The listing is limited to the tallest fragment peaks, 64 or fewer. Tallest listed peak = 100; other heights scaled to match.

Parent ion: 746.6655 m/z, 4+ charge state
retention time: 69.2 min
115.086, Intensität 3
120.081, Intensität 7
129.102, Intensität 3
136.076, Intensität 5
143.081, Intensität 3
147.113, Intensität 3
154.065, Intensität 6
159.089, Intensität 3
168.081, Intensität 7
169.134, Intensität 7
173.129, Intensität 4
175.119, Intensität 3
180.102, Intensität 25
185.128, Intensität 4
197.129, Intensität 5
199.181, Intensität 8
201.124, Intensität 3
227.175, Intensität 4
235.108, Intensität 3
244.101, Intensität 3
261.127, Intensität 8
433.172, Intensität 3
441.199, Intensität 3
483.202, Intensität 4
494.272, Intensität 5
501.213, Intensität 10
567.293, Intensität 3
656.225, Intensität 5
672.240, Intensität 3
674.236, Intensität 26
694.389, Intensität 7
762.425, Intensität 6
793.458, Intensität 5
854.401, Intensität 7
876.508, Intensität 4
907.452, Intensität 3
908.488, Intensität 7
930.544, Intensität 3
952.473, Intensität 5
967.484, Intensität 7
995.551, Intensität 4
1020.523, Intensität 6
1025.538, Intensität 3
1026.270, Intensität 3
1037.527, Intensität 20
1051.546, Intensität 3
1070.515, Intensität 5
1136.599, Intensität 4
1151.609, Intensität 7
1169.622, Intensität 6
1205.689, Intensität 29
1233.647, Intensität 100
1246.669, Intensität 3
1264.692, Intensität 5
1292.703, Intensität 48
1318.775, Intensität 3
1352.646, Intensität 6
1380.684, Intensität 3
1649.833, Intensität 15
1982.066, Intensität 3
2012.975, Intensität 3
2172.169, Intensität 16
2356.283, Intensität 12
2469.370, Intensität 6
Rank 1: AATGTIIALPDREDIQLPIQEHLIVEK
Probability: 0.90
Close rivals: -
Mods: none
Elemental formula: C133H223N35O42
Calculated mass: 2982.6390 Da
Precursor error: -2.0 ppm
Intensity explained: 16%
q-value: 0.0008
Measured neutral mass: 2982.633 Da
Cleavage: one end was not made by the enzyme
Peaks accounted for: 1205.689 = y10; 2172.169 = y18; 2356.283 = y20; 2469.370 = y21; 762.425 = y19(3+); 995.551 = y8; 147.113 = y1; 129.102 = y1-18; 143.081 = b2; 115.086 = a2; 1318.775 = y11

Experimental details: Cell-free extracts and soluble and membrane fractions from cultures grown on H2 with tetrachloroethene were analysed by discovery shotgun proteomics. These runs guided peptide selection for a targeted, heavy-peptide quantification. Proteins were digested with trypsin. Instrument | Orbitrap Exploris 480.